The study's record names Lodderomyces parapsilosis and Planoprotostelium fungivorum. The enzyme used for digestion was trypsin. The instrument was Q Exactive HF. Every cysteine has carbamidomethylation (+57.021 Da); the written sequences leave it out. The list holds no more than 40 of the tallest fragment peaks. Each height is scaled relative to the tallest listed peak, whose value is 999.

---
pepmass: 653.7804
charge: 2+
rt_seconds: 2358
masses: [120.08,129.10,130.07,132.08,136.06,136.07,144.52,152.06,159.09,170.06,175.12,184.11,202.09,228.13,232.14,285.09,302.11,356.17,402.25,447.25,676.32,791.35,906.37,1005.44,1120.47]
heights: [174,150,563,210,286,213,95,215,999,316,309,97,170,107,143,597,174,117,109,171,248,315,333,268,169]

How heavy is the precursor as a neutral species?
1305.546 Da, calculated as (m/z − 1.00728) × 2.

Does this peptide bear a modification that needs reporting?
Nope.

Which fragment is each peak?
- 175.12: y1 +R
- 402.25: y4 +GGL
- 676.32: y6 +CN
- 791.35: y7 +D
- 906.37: y8 +D
- 1005.44: y9 +V
- 1120.47: y10 +D
- 302.11: b2 +WD
- 228.13: internal-GGL
- 159.09: immonium W

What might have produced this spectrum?
WDVDDCNGGLR
Match probability: 99%